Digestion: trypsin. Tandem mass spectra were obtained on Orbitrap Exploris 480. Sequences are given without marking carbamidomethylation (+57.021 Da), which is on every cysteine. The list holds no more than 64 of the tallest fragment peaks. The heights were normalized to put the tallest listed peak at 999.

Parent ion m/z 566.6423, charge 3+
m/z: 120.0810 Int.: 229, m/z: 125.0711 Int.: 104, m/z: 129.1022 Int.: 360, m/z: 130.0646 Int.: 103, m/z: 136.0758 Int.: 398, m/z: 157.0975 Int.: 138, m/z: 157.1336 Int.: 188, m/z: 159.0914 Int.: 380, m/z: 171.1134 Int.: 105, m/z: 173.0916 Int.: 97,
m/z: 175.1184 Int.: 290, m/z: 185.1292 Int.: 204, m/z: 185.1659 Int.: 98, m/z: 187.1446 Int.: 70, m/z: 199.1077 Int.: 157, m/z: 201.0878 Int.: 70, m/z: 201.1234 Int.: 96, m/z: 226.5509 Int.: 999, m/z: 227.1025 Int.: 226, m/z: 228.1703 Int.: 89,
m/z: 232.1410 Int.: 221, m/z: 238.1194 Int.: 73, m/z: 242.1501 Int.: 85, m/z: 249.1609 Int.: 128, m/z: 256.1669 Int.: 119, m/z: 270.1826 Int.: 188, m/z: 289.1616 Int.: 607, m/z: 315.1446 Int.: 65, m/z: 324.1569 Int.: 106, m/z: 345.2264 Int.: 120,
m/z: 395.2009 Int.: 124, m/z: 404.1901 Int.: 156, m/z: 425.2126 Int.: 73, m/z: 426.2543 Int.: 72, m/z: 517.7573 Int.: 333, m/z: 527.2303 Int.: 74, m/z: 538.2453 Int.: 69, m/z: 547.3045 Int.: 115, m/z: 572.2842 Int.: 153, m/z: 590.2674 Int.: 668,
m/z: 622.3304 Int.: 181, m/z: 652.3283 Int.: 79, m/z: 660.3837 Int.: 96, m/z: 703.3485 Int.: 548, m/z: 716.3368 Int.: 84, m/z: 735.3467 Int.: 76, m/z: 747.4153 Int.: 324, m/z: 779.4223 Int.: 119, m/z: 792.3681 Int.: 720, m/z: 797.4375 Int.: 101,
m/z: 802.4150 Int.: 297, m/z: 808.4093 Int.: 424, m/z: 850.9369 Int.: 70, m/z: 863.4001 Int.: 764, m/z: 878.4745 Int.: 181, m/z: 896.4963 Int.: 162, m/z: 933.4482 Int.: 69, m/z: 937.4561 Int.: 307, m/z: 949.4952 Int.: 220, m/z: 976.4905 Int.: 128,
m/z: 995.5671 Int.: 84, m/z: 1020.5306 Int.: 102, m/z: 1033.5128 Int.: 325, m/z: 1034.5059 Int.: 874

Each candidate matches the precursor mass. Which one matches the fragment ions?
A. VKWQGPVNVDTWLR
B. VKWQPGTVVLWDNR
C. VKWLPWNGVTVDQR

VKWQPGTVVLWDNR, candidate B. Matching b and y ions: 2 for A, 10 for B and 2 for C.

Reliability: confident, 99%
Peak labels: 175.12: y1 +R, 289.16: y2 +N, 404.19: y3 +D, 590.27: y4 +W, 703.35: y5 +L, 802.42: y6 +V, 228.17: b2 +VK, 797.44: b7, 896.50: b8 +V, 995.57: b9 +V, 622.33: b5-NH3, 779.42: b7-H2O, 159.09: Imm-W
Probable co-eluting peptide: VGLAGYFYSR (2+, m/z 566.79): 157.10: b2, 270.18: b3, 425.21: y3, 572.28: y4, 735.35: y5, 792.37: y6, 863.40: y7, 976.49: y8, 1033.51: y9